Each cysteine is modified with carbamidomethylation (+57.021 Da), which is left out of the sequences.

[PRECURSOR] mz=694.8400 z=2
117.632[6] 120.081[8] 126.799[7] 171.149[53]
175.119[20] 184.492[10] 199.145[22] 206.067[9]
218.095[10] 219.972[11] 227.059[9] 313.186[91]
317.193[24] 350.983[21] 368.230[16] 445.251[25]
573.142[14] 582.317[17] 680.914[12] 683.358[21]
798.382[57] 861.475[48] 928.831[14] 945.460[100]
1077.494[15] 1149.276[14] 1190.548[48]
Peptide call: VVNMFDTHQAAR, probability 99%
Calculated mass: 1387.6667 Da
Precursor error: -0.9 ppm
Matched intensity: 69%
Protein: Exosome complex component 10 (EXOSC10, Q01780)
Taxon: Homo sapiens
Measured neutral mass: 1387.665 Da
Explained peaks:
175.119 y(1) +R
317.193 y(3) +AA
445.251 y(4) +Q
582.317 y(5) +H
683.358 y(6) +T
798.382 y(7) +D
945.460 y(8) +F
1190.548 y(10) +NM
199.145 b(2) +VV
313.186 b(3) +N
171.149 a(2)
120.081 Imm-F

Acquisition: Organism(s): Homo sapiens. Fragmented using HCD.